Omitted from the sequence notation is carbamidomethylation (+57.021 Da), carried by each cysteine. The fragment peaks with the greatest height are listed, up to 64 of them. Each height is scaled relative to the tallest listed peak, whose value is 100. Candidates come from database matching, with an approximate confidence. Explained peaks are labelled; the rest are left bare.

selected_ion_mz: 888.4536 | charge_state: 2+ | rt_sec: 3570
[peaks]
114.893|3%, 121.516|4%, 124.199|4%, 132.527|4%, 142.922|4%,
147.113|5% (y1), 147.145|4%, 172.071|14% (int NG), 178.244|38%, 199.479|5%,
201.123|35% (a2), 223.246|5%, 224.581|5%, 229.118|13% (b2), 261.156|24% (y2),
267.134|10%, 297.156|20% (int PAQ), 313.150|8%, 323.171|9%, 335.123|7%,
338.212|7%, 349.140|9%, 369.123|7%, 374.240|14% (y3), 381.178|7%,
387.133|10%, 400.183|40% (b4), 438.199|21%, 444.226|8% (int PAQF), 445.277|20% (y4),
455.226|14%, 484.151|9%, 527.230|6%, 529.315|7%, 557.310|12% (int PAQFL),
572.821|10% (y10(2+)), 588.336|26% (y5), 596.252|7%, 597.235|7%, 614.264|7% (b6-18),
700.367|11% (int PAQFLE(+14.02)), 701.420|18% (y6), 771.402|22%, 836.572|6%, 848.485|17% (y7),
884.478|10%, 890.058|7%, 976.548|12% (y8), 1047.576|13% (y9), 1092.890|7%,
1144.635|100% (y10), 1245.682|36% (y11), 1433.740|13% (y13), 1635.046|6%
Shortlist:
1. DLNGMTPAQFLE(+14.02)ALNK (0.90)
Formula: C78H126N20O25S; Intensity explained: 63%; Stretches of unproven order: D1-L2

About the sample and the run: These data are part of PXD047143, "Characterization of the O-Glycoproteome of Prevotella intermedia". Origin (species): Prevotella intermedia ATCC 25611 = DSM 20706. Conditions of this sample: strain: ATCC 25611. The digestion used trypsin. Spectra from Orbitrap Fusion Lumos.